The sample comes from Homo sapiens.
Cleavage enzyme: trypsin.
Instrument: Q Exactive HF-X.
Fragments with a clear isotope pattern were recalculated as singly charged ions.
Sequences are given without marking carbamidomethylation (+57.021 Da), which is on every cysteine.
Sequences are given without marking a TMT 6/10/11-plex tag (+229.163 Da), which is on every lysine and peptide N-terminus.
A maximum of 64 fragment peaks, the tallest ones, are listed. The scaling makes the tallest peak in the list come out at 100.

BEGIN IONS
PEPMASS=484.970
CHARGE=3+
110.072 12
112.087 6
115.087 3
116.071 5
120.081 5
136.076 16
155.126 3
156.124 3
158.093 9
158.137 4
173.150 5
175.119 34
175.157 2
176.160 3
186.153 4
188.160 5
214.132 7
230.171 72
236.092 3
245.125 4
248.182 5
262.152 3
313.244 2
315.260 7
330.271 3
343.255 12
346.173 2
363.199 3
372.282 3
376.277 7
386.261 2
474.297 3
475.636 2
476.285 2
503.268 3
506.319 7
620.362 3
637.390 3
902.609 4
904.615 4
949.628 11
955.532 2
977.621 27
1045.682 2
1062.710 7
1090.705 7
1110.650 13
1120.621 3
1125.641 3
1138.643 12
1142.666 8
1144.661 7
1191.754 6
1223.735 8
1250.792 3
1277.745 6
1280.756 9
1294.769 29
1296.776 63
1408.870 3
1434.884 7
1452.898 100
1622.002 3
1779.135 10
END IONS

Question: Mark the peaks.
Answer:
175.119: y1 +R
262.152: y2 +S
363.199: y3 +T
476.285: y4 +I
474.297: y6++ +NK
1110.650: y7 +Y
343.255: b1 +L
506.319: b2 +Y
620.362: b3 +N
977.621: b4 +K
1090.705: b5 +I
1191.754: b6 +T
158.093: y1-NH3
245.125: y2-NH3
346.173: y3-NH3
315.260: a1
949.628: a4
1062.710: a5
1452.898: precursor
112.087: imm(R-NH3)
136.076: imm(Y)
230.171: intact tag

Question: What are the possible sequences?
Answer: LYNKITSR [99%]

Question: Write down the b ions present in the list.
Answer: b1, b2, b3, b4, b5 and b6.